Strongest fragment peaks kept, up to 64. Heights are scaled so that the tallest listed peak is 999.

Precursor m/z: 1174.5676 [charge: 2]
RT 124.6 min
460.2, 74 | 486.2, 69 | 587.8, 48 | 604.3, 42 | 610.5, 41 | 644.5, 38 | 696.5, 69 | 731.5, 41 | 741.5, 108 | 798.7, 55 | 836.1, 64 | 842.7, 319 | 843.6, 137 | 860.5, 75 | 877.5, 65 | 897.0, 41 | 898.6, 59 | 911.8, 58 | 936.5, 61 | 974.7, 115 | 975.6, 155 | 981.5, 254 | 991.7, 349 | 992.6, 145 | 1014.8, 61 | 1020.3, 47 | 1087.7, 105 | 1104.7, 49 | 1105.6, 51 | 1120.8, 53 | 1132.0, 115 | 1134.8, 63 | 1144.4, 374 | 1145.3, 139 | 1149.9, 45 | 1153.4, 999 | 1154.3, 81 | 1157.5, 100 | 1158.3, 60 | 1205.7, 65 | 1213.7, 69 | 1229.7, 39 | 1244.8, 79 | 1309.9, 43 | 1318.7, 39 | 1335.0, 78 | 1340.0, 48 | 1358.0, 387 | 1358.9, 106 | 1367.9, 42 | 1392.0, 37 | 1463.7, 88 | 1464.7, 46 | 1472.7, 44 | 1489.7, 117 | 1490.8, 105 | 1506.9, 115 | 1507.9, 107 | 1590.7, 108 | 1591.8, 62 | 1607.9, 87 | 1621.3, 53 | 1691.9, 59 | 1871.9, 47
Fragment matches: 644.5: y6, 741.5: y7, 842.7: y8, 843.6: y8 isotope, 974.7: b8-NH3, 981.5: y18 2+, 991.7: b8, 992.6: b8 isotope, 1014.8: y10, 1087.7: b9-NH3, 1104.7: b9, 1205.7: b10, 1244.8: y12, 1335.0: b11, 1340.0: y13-H2O, 1358.0: y13, 1358.9: y13 isotope, 1392.0: b12, 1489.7: b13-NH3, 1490.8: b13-NH3 isotope, 1506.9: b13, 1507.9: b13 isotope, 1590.7: b14-NH3, 1591.8: b14-NH3 isotope, 1607.9: b14, 1871.9: b17-NH3
Leading candidate: [+43.0058]-NTENRAFDLTEGDTPIAEALK
Est. probability: 70%

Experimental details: The material is from Bacillus subtilis subsp. subtilis str. 168. The sample was digested using trypsin. The fragmentation method was CID. The fragment scans are low resolution (about ±0.5 m/z).